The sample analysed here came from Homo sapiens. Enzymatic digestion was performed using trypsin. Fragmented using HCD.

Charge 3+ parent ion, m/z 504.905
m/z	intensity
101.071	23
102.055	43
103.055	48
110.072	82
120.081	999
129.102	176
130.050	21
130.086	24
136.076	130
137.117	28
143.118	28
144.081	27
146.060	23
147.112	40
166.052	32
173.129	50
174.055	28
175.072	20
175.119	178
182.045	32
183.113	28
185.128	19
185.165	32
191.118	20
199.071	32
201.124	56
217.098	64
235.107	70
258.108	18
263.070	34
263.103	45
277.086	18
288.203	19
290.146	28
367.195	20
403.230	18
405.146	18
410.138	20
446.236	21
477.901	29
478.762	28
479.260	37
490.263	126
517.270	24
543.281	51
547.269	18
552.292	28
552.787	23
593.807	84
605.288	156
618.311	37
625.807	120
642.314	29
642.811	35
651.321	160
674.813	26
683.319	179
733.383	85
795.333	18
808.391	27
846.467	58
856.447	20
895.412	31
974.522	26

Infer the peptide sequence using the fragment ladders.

Precursor m/z = 504.905, charge = 3+, neutral mass = 1511.693 Da.

y ladder, starting at 19.018 for water plus a proton, read from the C-terminus:
y1 175.119: +156.101 = R
y2 290.146: +115.027 = D
y3 403.230: +113.084 = L/I
y4 490.263: +87.033 = S
y5 605.288: +115.025 = D
y6 733.383: +128.095 = K
y7 846.467: +113.084 = L/I
y8 974.522: +128.055 = Q
Remainder from the last y ion to MH+: 538.18 = an unresolved gap

Take a proton (1.007) as the start and read the b series from the N-terminus:
b2 263.103: +262.096 = a gap, perhaps D + F, or M + M
b3 410.138: +147.035 = M(+15.99)

The complement of y 974.522 lies 129.05 from b 410.138: E

Combined: {262.096}M(+15.99)EQLKDSLDR. These steps give only the mass of each gap. L stands for leucine or isoleucine, which have the same mass.

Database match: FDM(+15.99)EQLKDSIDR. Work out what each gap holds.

FD accounts for the 262.096 gap (calc. 262.095).
Peptide mass: 1511.693 Da (calculated).

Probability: 0.99
Marked peaks:
* 175.119 = y1
* 290.146 = y2
* 403.230 = y3
* 490.263 = y4
* 605.288 = y5
* 733.383 = y6
* 367.195 = y6^2+
* 846.467 = y7
* 974.522 = y8
* 552.292 = y9^2+
* 625.807 = y10^2+
* 683.319 = y11^2+
* 263.103 = b2
* 410.138 = b3
* 478.762 = y8-H2O^2+
* 543.281 = y9-H2O^2+
* 593.807 = y10-CH4SO^2+
* 651.321 = y11-CH4SO^2+
* 674.813 = y11-NH3^2+
* 235.107 = a2
* 173.129 = int. SI-CO
* 183.113 = int. SI-H2O
* 201.124 = int. SI
* 258.108 = int. EQ
* 263.070 = int. DM(+15.99)
* 277.086 = int. M(+15.99)E
* 405.146 = int. M(+15.99)EQ
* 101.071 = immonium Q
* 102.055 = immonium E
* 120.081 = immonium F